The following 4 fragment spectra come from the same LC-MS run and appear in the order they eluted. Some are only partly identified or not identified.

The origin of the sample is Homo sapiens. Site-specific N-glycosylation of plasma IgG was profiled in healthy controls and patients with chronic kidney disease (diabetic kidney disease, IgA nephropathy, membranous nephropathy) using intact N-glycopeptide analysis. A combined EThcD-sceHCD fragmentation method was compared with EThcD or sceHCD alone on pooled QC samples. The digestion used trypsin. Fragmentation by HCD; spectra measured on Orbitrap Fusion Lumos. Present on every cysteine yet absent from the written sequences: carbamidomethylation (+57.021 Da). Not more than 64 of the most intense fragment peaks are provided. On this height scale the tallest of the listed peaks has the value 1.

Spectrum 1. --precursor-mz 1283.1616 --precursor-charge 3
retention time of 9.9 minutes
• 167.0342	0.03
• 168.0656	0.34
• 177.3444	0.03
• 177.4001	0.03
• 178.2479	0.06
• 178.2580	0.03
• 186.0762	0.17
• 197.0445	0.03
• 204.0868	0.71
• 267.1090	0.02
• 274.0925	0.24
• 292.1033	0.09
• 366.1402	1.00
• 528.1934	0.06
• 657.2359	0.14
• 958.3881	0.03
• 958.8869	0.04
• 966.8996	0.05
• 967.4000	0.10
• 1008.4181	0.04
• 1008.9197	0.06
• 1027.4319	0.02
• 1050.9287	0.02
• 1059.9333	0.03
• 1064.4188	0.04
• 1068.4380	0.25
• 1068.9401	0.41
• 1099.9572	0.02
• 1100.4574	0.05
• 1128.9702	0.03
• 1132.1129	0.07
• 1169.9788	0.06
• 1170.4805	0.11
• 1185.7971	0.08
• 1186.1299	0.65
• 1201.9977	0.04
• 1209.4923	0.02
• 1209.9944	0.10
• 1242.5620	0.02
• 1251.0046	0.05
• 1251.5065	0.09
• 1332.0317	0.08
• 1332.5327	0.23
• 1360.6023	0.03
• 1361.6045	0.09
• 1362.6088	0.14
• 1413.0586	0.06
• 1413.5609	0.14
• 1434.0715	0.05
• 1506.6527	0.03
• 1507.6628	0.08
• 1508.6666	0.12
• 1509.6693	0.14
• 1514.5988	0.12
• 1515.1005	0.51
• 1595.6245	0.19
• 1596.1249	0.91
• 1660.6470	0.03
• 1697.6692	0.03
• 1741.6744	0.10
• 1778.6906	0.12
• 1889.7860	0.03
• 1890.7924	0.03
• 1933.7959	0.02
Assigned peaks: no assignments
Peptide call: not identified

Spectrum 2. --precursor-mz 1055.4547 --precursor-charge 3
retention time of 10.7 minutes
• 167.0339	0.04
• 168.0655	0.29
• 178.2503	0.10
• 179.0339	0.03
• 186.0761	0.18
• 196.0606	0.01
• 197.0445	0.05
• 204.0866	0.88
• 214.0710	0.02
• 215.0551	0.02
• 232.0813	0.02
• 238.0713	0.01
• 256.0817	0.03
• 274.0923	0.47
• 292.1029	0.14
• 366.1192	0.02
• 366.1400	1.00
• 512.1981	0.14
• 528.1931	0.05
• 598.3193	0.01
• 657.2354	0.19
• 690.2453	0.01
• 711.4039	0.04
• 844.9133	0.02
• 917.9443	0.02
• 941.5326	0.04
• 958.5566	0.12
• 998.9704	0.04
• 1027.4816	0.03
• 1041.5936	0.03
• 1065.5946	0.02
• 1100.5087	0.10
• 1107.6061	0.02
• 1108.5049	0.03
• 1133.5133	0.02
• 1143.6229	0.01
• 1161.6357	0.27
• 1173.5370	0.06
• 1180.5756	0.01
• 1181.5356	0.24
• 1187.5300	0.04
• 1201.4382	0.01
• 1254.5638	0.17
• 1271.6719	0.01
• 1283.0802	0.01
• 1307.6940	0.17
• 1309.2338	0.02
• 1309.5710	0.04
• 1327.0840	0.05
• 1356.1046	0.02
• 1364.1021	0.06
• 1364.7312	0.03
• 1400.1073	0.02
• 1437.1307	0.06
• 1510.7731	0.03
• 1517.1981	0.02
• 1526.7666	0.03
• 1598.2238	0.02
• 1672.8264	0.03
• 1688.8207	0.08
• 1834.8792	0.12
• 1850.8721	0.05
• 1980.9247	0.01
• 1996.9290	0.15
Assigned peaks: 598.3193 -> b6; 711.4039 -> b7; 168.0655 -> HexNAc-2H2O oxonium; 186.0761 -> HexNAc-H2O oxonium; 204.0866 -> HexNAc oxonium; 274.0923 -> NeuAc-H2O oxonium; 292.1029 -> NeuAc oxonium; 366.1400 -> HexHexNAc oxonium; 512.1981 -> HexHexNAcFuc oxonium; 528.1931 -> Hex2HexNAc oxonium; 657.2354 -> HexHexNAcNeuAc oxonium; 844.9133 -> Y4^2; 958.5566 -> Y0; 1161.6357 -> Y1; 1307.6940 -> Y1+Fuc; 1364.7312 -> Y2; 1510.7731 -> Y2+Fuc; 1526.7666 -> Y3; 1688.8207 -> Y4; 1850.8721 -> Y5
Peptide call: TPLTANITK carrying about 2206 Da of N-glycan of unsettled composition
Match confidence: 90%

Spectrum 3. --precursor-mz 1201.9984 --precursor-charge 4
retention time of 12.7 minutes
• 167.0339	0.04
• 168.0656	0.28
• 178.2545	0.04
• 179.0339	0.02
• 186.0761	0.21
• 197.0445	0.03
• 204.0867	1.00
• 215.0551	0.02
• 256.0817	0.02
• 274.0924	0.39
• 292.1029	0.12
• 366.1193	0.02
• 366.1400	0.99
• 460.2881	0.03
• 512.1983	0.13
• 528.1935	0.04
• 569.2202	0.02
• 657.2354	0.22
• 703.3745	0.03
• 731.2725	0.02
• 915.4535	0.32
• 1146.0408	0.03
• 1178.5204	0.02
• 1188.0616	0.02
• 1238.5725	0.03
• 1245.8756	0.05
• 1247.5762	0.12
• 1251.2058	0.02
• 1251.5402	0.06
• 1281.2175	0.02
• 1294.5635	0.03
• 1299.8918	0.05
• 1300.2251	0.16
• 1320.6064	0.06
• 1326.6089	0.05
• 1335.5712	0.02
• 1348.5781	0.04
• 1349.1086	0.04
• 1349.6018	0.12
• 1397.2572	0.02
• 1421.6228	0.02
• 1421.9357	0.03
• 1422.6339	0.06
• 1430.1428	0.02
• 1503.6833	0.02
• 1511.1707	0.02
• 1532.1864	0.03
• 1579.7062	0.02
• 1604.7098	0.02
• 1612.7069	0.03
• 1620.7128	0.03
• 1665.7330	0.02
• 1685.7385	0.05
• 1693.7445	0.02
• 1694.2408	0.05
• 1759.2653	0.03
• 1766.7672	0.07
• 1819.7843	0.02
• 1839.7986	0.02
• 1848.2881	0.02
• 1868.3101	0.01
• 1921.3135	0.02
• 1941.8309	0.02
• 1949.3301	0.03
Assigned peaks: no assignments
Peptide call: unidentified

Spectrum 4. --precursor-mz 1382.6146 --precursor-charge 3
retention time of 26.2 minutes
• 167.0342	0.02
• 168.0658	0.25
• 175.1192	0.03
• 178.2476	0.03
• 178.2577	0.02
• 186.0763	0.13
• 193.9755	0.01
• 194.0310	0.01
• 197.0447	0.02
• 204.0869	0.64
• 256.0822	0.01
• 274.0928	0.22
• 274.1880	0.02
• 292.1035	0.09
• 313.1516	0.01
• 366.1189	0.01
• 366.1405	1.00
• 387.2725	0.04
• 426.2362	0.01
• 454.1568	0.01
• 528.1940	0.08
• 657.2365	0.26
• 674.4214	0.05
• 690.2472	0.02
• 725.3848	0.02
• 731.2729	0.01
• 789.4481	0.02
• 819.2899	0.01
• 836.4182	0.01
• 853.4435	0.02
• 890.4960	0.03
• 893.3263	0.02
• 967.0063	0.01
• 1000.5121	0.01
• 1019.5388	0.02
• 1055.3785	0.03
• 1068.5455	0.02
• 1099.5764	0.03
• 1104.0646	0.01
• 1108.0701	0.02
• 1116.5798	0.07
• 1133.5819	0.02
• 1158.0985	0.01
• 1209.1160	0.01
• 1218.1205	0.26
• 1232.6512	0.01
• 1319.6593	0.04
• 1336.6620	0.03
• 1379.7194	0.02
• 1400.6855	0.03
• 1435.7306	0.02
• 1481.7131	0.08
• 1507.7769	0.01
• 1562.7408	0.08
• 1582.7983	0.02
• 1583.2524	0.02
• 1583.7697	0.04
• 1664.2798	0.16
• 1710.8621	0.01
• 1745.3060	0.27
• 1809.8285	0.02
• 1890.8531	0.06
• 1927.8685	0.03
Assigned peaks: 175.1192 -> y1; 274.1880 -> y2; 387.2725 -> y3; 674.4214 -> y6; 789.4481 -> y7; 890.4960 -> y8; 1019.5388 -> y9; 1133.5819 -> y10; 1232.6512 -> y11; 1379.7194 -> y12; 1507.7769 -> y13; 967.0063 -> y17^2; 725.3848 -> b7; 853.4435 -> b8; 1000.5121 -> b9; 1099.5764 -> b10; 836.4182 -> b8-17; 168.0658 -> HexNAc-2H2O oxonium; 186.0763 -> HexNAc-H2O oxonium; 204.0869 -> HexNAc oxonium; 274.0928 -> NeuAc-H2O oxonium; 292.1035 -> NeuAc oxonium; 366.1405 -> HexHexNAc oxonium; 528.1940 -> Hex2HexNAc oxonium; 657.2365 -> HexHexNAcNeuAc oxonium; 1116.5798 -> Y0^2; 1218.1205 -> Y1^2; 1319.6593 -> Y2^2; 1400.6855 -> Y3^2; 1481.7131 -> Y4^2; 1562.7408 -> Y5^2; 313.1516 -> int PTN; 426.2362 -> int PTNL
Peptide call: LDAPTNLQFVN(+1913.68)ETDSTVLVR
Match confidence: 90%
Modifications: an N-glycan of composition HexNAc4Hex5NeuAc1 on N11; Calculated monoisotopic mass: 4144.8204 Da; Bonds covered: 12 of 19